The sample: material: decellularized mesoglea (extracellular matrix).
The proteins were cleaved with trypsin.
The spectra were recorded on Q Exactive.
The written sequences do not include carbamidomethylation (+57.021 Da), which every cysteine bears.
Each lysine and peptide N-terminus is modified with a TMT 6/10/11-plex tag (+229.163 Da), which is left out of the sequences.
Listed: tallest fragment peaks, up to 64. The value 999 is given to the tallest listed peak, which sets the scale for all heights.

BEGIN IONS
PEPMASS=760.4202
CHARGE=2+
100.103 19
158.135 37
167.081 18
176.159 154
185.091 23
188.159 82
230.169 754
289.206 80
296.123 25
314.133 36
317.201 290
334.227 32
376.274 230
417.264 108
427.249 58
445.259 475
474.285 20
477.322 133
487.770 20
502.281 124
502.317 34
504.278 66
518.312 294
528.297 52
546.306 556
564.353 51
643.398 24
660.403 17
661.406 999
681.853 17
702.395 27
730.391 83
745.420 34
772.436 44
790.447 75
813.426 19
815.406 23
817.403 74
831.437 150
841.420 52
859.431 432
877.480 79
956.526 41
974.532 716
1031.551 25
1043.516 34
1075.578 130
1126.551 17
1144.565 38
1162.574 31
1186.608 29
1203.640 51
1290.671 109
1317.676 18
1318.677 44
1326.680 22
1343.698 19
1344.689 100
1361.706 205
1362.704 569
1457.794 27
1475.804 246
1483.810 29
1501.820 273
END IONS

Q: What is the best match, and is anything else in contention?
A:
1. SQTPSEPSTK - high

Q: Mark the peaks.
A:
| m/z | ion |
|---|---|
| 167.081 | int(PS-H2O) |
| 185.091 | int(PS) |
| 230.169 | cleaved tag |
| 289.206 | a1 |
| 296.123 | int(PSE-H2O) |
| 314.133 | int(PSE) |
| 317.201 | b1 |
| 376.274 | y1 |
| 417.264 | a2 |
| 427.249 | b2-H2O |
| 445.259 | b2 |
| 477.322 | y2 |
| 487.770 | y7++ |
| 518.312 | a3 |
| 528.297 | b3-H2O |
| 546.306 | b3 |
| 564.353 | y3 |
| 643.398 | y4-H2O |
| 661.406 | y4 |
| 702.395 | a5 |
| 730.391 | b5 |
| 772.436 | y5-H2O |
| 790.447 | y5 |
| 831.437 | a6 |
| 841.420 | b6-H2O |
| 859.431 | b6 |
| 877.480 | y6 |
| 956.526 | y7-H2O |
| 974.532 | y7 |
| 1043.516 | b8 |
| 1075.578 | y8 |
| 1126.551 | b9-H2O |
| 1144.565 | b9 |
| 1186.608 | y9-NH3 |
| 1203.640 | y9 |